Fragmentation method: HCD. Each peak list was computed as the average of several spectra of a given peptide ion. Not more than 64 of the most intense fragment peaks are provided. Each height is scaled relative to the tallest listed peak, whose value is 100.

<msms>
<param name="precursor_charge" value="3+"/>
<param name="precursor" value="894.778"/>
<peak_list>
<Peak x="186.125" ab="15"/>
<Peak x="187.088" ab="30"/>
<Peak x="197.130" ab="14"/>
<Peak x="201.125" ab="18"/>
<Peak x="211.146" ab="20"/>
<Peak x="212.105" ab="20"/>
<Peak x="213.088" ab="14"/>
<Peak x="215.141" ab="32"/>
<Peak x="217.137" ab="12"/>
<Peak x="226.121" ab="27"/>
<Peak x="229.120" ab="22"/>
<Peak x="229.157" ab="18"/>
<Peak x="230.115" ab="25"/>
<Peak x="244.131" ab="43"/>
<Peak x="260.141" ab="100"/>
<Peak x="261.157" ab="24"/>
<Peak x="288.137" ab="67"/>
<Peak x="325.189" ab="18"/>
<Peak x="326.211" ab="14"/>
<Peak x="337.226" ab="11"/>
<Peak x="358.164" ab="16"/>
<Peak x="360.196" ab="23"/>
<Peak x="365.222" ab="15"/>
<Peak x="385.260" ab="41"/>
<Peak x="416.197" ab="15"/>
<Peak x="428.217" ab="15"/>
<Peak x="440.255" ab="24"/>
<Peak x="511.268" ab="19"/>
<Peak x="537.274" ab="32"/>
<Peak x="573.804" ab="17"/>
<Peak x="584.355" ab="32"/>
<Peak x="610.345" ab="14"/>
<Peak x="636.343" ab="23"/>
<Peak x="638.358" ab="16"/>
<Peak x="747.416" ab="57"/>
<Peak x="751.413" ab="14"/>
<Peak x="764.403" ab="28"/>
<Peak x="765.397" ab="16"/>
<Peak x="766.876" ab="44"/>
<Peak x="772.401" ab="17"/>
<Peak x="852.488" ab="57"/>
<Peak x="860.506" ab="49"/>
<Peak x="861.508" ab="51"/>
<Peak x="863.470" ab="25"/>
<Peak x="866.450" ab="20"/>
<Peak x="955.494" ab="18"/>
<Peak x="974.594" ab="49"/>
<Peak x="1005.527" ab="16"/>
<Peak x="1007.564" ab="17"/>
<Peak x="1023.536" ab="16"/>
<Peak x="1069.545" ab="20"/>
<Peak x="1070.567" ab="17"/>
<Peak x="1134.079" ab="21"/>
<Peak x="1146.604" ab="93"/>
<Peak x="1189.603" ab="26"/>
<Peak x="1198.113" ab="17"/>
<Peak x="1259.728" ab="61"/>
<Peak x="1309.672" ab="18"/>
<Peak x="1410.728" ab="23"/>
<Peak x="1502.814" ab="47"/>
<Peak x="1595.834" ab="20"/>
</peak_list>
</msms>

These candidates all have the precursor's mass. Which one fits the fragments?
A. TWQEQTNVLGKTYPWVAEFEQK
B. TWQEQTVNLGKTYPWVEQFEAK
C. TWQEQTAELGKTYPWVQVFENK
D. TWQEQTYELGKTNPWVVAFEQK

C fits best. b and y ions matched to peaks: 6 for A, 6 for B, 16 for C and 6 for D.

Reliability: 99%
Annotated peaks: [(261.157, "y2 +NK"), (537.274, "y4 +FE"), (636.343, "y5 +V"), (764.403, "y6 +Q"), (863.470, "y7 +V"), (1146.604, "y9 +PW"), (573.804, "y9++"), (1309.672, "y10 +Y"), (1410.728, "y11 +T"), (1595.834, "y13 +GK"), (1005.527, "y17++"), (1069.545, "y18++ +Q"), (1134.079, "y19++ +E"), (1198.113, "y20++ +Q"), (288.137, "b2 +TW"), (416.197, "b3 +Q"), (244.131, "y2-NH3"), (187.088, "y3-NH3++"), (1189.603, "y20-NH3++"), (260.141, "a2"), (511.268, "int(PWVQ)"), (610.345, "int(PWVQV)"), (765.397, "y6 13C")]